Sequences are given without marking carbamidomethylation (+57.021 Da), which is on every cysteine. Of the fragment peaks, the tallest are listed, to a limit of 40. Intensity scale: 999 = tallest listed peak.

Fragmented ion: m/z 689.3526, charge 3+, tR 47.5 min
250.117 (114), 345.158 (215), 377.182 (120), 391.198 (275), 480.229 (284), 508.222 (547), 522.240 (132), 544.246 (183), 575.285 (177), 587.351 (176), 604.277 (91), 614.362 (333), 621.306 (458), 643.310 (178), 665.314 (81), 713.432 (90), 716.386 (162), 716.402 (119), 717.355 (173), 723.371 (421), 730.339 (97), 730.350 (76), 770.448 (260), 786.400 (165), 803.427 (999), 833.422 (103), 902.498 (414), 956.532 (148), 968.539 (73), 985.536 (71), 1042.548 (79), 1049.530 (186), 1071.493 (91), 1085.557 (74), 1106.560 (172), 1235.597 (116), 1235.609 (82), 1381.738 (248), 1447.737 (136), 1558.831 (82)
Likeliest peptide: MVNYIPIEGM[+15.9949]VSQ[+0.9840]NVLNK
P(correct): 90%
Modified residues: oxidation on M10 and deamidation on Q13; Elemental formula: C90H148N22O29S2; Calculated mass: 2065.0224 Da; Explained intensity: 71%; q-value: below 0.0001; Neutral mass: 2065.036 Da; Stretches of unproven order: M1-N3, P6-I7, N14-K18
Matched peaks:
803.427: y7+
508.222: b4+
621.306: b5+
723.371: y13++
902.498: y8+
480.229: a4+
391.198: int(NYI)
1381.738: y13-CH4SO+
345.158: b3+
1049.530: y9+
544.246: int(PIEGM[+15.9949])
643.310: int(PIEGM[+15.9949]V)
587.351: y5+
1106.560: y10+
786.400: y7-NH3+
716.386: y6+
377.182: int(VNY)
1235.597: y11+
604.277: b5-NH3+
1558.831: y14+
1042.548: y10-CH4SO+
985.536: y9-CH4SO+

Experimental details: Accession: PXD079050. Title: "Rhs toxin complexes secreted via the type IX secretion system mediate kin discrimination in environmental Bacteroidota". Sample from Chryseobacterium nematophagum. The sample: material: culture supernatant (secreted proteins); genotype: wild type; time: overnight culture; extract: TCA precipitation. Digestion: trypsin. Mass spectrometer: timsTOF HT.